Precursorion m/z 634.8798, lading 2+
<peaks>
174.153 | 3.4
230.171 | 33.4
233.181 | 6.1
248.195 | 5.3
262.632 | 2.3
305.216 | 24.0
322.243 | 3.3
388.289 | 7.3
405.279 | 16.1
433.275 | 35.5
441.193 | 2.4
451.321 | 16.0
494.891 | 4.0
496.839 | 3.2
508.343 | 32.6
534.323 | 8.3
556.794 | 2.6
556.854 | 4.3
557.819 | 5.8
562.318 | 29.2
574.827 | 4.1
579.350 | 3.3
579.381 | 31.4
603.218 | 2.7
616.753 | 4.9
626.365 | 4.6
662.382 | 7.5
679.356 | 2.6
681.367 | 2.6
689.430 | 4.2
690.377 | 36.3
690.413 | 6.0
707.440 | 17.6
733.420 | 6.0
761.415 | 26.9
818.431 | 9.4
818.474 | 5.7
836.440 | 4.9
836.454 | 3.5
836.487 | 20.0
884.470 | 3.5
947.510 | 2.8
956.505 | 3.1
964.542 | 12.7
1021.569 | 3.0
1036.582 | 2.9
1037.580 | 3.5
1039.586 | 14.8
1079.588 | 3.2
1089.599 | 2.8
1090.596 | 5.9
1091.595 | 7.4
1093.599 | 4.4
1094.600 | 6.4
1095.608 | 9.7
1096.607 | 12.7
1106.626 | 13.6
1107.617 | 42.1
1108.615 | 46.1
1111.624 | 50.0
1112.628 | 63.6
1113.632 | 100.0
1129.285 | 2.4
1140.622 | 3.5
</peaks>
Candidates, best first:
- [TMTpro]-NGDVAGK[TMTpro] (65%)
- anything else (35%)
Observed mass: 1267.745 Da
What each peak is: cleaved tag (305.216), y1 (451.321), y2 (508.343), y3 (579.381), precursor-NH3++ (626.365), a4 (662.382), b4 (690.377), a5 (733.420), b5 (761.415), b6 (818.431)

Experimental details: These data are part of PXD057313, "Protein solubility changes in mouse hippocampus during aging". The sample originates from Mus musculus. Sample details: run type: fraction series; material: hippocampus; fraction: 34. Protease for the digest: trypsin. Mass spectrometer Orbitrap Exploris 480, fragmentation HCD.